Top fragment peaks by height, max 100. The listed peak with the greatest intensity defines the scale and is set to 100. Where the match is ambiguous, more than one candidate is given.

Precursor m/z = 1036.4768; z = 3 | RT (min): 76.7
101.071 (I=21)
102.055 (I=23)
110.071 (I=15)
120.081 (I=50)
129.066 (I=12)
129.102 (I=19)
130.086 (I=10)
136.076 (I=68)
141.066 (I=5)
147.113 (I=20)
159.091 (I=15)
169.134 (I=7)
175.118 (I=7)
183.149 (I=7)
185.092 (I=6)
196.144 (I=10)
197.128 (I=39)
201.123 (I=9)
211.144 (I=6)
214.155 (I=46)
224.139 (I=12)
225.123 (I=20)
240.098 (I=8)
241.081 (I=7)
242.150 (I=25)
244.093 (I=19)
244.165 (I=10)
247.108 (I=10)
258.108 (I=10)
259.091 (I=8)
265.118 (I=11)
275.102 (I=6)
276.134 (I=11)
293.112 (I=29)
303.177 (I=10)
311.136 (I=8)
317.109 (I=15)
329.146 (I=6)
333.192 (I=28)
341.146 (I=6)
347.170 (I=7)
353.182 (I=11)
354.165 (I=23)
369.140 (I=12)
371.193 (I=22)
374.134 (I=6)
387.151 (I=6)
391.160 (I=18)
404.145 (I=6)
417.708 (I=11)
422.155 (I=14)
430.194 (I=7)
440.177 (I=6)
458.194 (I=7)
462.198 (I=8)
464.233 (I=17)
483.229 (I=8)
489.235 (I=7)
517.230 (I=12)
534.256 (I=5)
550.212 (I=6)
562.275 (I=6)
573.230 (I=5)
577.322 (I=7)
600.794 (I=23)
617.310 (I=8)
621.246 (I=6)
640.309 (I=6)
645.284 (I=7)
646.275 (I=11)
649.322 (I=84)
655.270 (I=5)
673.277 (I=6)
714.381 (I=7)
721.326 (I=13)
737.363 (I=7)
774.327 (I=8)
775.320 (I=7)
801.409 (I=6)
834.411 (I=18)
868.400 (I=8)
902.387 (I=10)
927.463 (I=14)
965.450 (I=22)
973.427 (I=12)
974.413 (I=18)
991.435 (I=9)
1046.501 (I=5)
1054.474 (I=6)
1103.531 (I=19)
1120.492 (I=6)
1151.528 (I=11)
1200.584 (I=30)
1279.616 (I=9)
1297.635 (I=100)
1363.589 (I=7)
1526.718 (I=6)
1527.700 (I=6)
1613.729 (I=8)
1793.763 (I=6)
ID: QLEYEEQAFQDLSGGDPPGGSTSHLMWK (prob. 99%)
Mods: none; Monoisotopic mass: 3106.3978 Da; Intensity explained: 77%; Bond coverage: 16 of 27; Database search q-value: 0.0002; Protein: Endothelial PAS domain-containing protein 1 (EPAS1, Q99814); Residues: 711-738; Measured neutral mass: 3106.409 Da; Order not shown by the fragments: Q1-L2, E5-A8, F9-L12, G14-D16, G20-T22
Peak assignments: 147.113 y1 | 333.192 y2 | 464.233 y3 | 577.322 y4 | 714.381 y5 | 801.409 y6 | 1046.501 y9 | 1103.531 y10 | 1200.584 y11 | 600.794 y11²⁺ | 1297.635 y12 | 649.322 y12²⁺ | 1526.718 y15 | 1613.729 y16 | 242.150 b2 | 371.193 b3 | 534.256 b4 | 991.435 b8 | 129.102 y1-H2O | 130.086 y1-NH3 | 1279.616 y12-H2O | 224.139 b2-H2O | 225.123 b2-NH3 | 353.182 b3-H2O | 354.165 b3-NH3 | 517.230 b4-NH3 | 645.284 b5-H2O | 646.275 b5-NH3 | 774.327 b6-H2O | 775.320 b6-NH3 | 902.387 b7-H2O | 973.427 b8-H2O | 974.413 b8-NH3 | 1120.492 b9-H2O | 1363.589 b11-H2O | 1793.763 b16-NH3 | 101.071 a1 | 214.155 a2 | 201.123 int. LS | 240.098 int. EQ-H2O | 241.081 int. EE-H2O | 244.093 int. QD | 258.108 int. EQ | 259.091 int. EE | 265.118 int. EY-CO | 275.102 int. EY-H2O | 276.134 int. FQ | 293.112 int. EY | 311.136 int. EQA-H2O | 317.109 int. SGGD | 329.146 int. EQA | 347.170 int. QAF | 369.140 int. EEQ-H2O | 387.151 int. EEQ | 391.160 int. FQD | 404.145 int. EYE-H2O | 422.155 int. EYE | 462.198 int. AFQD | 550.212 int. YEEQ | 102.055 immonium E | 110.071 immonium H | 120.081 immonium F | 136.076 immonium Y | 159.091 immonium W

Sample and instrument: The sample was obtained from Homo sapiens. Sample details: material: cells; health: clear cell renal cell carcinoma; treatment: anti-HIF2A pull-down. Protease for the digest: trypsin. Peptides were fragmented with HCD and the spectra were recorded on Q Exactive.